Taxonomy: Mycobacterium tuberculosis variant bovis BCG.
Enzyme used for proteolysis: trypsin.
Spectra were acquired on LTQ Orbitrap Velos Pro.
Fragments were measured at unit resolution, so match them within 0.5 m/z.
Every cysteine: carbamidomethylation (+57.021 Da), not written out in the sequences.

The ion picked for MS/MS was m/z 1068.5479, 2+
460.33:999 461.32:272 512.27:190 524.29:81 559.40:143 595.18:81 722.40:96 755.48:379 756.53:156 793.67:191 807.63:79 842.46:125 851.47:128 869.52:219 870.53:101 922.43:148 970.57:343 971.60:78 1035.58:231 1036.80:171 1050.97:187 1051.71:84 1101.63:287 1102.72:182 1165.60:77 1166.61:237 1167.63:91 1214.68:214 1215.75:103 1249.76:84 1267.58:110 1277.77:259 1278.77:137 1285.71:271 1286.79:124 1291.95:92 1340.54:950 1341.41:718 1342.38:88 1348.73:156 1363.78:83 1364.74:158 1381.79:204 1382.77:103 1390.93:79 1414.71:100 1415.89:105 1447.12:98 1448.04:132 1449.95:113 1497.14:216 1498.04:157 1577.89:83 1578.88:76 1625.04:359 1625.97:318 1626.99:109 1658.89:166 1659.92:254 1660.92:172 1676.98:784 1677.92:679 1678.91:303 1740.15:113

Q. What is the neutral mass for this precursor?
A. A neutral mass of 2135.081 Da follows from (m/z − 1.00728) × 2.

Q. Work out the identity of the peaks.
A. {"460.33": "y4", "559.40": "y5 +V", "755.48": "y7 +PV", "869.52": "y8 +N", "970.57": "y9 +T", "1101.63": "y10 +M", "1214.68": "y11 +L", "1285.71": "y12 +A", "1414.71": "y13 +E", "1625.04": "y15 +PL", "512.27": "b5", "722.40": "b7 +PL", "851.47": "b8 +E", "922.43": "b9 +A", "1035.58": "b10 +L", "1166.61": "b11 +M", "1267.58": "b12 +T", "1381.79": "b13 +N", "1577.89": "b15 +PV", "1676.98": "b16 +V", "1363.78": "b13-H2O", "1364.74": "b13-NH3", "1658.89": "b16-H2O", "1659.92": "b16-NH3", "461.32": "y4 13C", "756.53": "y7 13C", "971.60": "y9 13C", "1102.72": "y10 13C", "1167.63": "b11 13C", "1215.75": "y11 13C", "1286.79": "y12 13C", "1382.77": "b13 13C", "1415.89": "y13 13C", "1578.88": "b15 13C", "1625.97": "y15 13C", "1660.92": "b16-NH3 13C", "1677.92": "b16 13C"}

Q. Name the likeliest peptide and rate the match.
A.
1) APDIDPLEALMTNPVVPESK (confidence 99%)

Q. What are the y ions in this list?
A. y4, y5, y7, y8, y9, y10, y11, y12, y13 and y15.

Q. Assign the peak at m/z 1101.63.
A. The signal at m/z 1101.63 is annotated y10: the last 10 residues (MTNPVVPESK), charge 1+.

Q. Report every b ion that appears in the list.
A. b5, b7, b8, b9, b10, b11, b12, b13, b15 and b16.

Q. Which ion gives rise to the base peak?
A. That peak, m/z 460.33, is y4: the last 4 residues (PESK), charge 1+.